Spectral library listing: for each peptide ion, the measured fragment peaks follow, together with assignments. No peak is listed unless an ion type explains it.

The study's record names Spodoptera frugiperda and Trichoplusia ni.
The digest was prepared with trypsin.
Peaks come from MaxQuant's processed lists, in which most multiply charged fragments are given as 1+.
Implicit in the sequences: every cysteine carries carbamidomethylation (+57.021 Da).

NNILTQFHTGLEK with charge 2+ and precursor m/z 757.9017
> 110.072: 137 H immonium
> 120.081: 185 F immonium
> 129.102: 153 y1-H2O+
> 130.086: 95 y1-NH3+
> 147.113: 160 y1+
> 199.181: 36 int IL-CO
> 200.139: 64 int NI-CO
> 201.099: 86 a2+
> 202.118: 25 int TQ-CO
> 211.083: 28 b2-H2O+
> 212.067: 262 b2-NH3+
> 215.139: 27 int LT
> 227.176: 24 int IL
> 228.134: 39 int NI
> 229.093: 999 b2+
> 230.114: 379 int TQ
> 239.114: 37 int HT
> 258.145: 78 y2-H2O+
> 276.154: 65 y2+
> 285.135: 34 int FH
> 296.133: 49 int HTG
> 314.182: 45 a3+
> 325.150: 102 b3-NH3+
> 342.178: 399 b3+
> 409.220: 51 int HTGL
> 446.262: 76 y4+
> 547.310: 151 y5+
> 666.353: 48 b6-H2O+
> 684.365: 181 b6+
> 813.420: 35 b7-H2O+
> 831.435: 138 b7+
> 942.467: 51 y8-NH3+
> 959.492: 50 y8+
> 1042.531: 65 y9-H2O+
> 1060.542: 236 y9+
> 1155.622: 59 y10-H2O+
> 1173.632: 211 y10+
Reliability: near certain

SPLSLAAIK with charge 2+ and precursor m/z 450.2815
> 129.102: 563 y1-H2O+
> 130.086: 443 y1-NH3+
> 147.113: 797 y1+
> 157.097: 999 a2+
> 185.092: 548 b2+
> 242.186: 103 y2-H2O+
> 256.166: 144 int LAA
> 260.197: 795 y2+
> 272.159: 289 int SLA
> 280.165: 156 b3-H2O+
> 298.175: 194 b3+
> 331.234: 212 y3+
> 343.197: 509 int SLAA
> 402.272: 195 y4+
> 482.296: 49 int PLSLA
> 515.356: 156 y5+
> 553.334: 70 int PLSLAA
> 602.387: 786 y6+
> 715.469: 580 y7+
> 794.513: 60 y8-H2O+
> 812.523: 300 y8+
Reliability: near certain

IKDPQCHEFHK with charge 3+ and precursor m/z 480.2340
> 110.072: 289 H immonium
> 120.081: 22 F immonium
> 129.102: 999 y1-H2O+
> 130.086: 93 y1-NH3+
> 147.113: 141 y1+
> 242.186: 15 b2+
> 266.161: 42 y2-H2O+
> 272.126: 43 y4-NH3++
> 284.172: 58 y2+
> 357.213: 48 b3+
> 386.148: 14 int PQC
> 414.179: 35 int HEF
> 427.139: 10 int CHE
> 431.243: 22 y3+
> 493.220: 14 y7++
> 560.280: 21 y4+
> 590.252: 13 y9-H2O++
> 652.253: 54 int PQCHE
> 697.342: 35 y5+
> 799.318: 54 int PQCHEF
> 839.357: 16 y6-H2O+
> 857.374: 59 y6+
> 968.410: 58 y7-NH3+
> 1064.474: 141 y8-H2O+
> 1082.481: 264 y8+
> 1197.502: 32 y9+
Reliability: near certain

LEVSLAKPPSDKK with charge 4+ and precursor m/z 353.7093
> 129.102: 999 y1-H2O+
> 129.594: 19 y2-NH3++
> 130.087: 88 y1-NH3+
> 147.113: 125 y1+
> 187.108: 66 y3-NH3++
> 215.139: 213 a2+
> 243.134: 130 b2+
> 275.209: 128 y2+
> 300.119: 28 int PSD
> 342.202: 20 b3+
> 390.235: 28 y3+
> 397.172: 196 int PPSD
> 411.224: 36 b4-H2O+
> 428.213: 31 int PSDK
> 477.271: 34 y4+
> 525.267: 157 int PPSDK
> 574.319: 135 y5+
> 653.362: 146 y6-H2O+
> 671.372: 760 y6+
> 799.470: 74 y7+
> 870.506: 79 y8+
> 1070.623: 67 y10+
Reliability: near certain